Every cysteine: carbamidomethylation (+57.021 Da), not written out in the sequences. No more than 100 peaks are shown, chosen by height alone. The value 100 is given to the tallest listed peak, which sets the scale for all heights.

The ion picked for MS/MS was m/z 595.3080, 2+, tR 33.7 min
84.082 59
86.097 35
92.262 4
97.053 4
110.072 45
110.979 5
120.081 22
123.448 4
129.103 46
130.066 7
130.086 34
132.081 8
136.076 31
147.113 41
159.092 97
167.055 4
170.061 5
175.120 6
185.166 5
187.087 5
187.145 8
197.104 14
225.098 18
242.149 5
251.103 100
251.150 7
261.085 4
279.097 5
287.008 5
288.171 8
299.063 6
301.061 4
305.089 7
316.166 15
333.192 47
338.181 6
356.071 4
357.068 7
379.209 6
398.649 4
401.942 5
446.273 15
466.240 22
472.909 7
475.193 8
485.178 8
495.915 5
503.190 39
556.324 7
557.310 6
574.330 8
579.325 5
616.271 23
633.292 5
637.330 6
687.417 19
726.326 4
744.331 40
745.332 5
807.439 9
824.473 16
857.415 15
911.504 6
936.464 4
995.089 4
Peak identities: 147.113 is y1 +K | 333.192 is y2 +W | 446.273 is y3 +I | 574.330 is y4 +Q | 687.417 is y5 +I | 824.473 is y6 +H | 911.504 is y7 +S | 279.097 is b2 +DY | 503.190 is b4 +SH | 616.271 is b5 +I | 744.331 is b6 +Q | 857.415 is b7 +I | 129.103 is y1-H2O | 130.086 is y1-NH3 | 316.166 is y2-NH3 | 556.324 is y4-H2O | 557.310 is y4-NH3 | 807.439 is y6-NH3 | 261.085 is b2-H2O | 485.178 is b4-H2O | 726.326 is b6-H2O | 251.103 is a2 | 475.193 is a4 | 197.104 is SH-CO internal | 225.098 is SH internal | 242.149 is IQ internal | 251.150 is HI internal | 338.181 is SHI internal | 379.209 is HIQ internal | 466.240 is SHIQ internal | 84.082 is imm(K-NH3) | 86.097 is imm(L/I) | 110.072 is imm(H) | 136.076 is imm(Y) | 159.092 is imm(W) | 745.332 is b6 isotope
Call: DYSHIQIWK (0.99)
Chemical formula: C56H80N14O15
Calculated mass: 1188.5928 Da
Precursor error: +7.3 ppm
Matched intensity: 83%
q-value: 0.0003
Observed mass: 1188.601 Da
Residues the ladder does not order: D1-Y2

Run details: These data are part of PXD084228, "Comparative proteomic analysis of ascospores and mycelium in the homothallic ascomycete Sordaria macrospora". The sample originates from Sordaria macrospora. The study compares the proteomes of wild-type Sordaria macrospora sexual spores (ascospores) and vegetative mycelium to understand spore stress resistance. Three biological replicates per stage were analysed by label-free quantitative LC-MS after gel fractionation of each sample. Sample conditions: genotype: wild type; medium: SWG medium. Peptides were produced with trypsin as the protease. The fragmentation method was HCD, and the measurements were made on Q Exactive HF.